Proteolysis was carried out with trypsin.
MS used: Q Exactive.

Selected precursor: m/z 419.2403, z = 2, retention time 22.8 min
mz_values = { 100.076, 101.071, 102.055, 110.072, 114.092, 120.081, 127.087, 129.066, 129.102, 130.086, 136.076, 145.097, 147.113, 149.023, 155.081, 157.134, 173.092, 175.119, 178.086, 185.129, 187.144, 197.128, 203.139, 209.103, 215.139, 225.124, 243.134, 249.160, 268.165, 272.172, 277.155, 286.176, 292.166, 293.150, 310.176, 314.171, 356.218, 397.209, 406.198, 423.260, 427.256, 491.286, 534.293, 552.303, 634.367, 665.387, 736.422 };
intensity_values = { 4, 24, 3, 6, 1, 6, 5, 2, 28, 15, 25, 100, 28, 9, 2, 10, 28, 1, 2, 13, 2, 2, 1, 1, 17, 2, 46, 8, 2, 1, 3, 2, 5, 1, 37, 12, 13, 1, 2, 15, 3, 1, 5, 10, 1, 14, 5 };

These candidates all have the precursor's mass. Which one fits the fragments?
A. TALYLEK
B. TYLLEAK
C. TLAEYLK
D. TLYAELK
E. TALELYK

Chosen: E (TALELYK). The b and y ion matches total 6 for A, 3 for B, 6 for C, 3 for D and 8 for E.

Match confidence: 99%
Annotation: {"102.055": "immonium E", "129.102": "y1-H2O+", "130.086": "y1-NH3+", "136.076": "immonium Y", "145.097": "a2+", "147.113": "y1+", "155.081": "b2-H2O+", "157.134": "int(AL-CO)", "173.092": "b2+", "185.129": "int(AL)", "215.139": "int(LE-CO)", "225.124": "int(LE-H2O)", "243.134": "int(LE)", "249.160": "int(LY-CO)", "268.165": "b3-H2O+", "277.155": "int(LY)", "286.176": "b3+", "292.166": "y2-H2O+", "293.150": "y2-NH3+", "310.176": "y2+", "314.171": "int(ALE)", "356.218": "int(LEL)", "397.209": "b4-H2O+", "406.198": "int(ELY)", "423.260": "y3+", "427.256": "int(ALEL)", "534.293": "y4-H2O+", "552.303": "y4+", "665.387": "y5+", "736.422": "y6+"}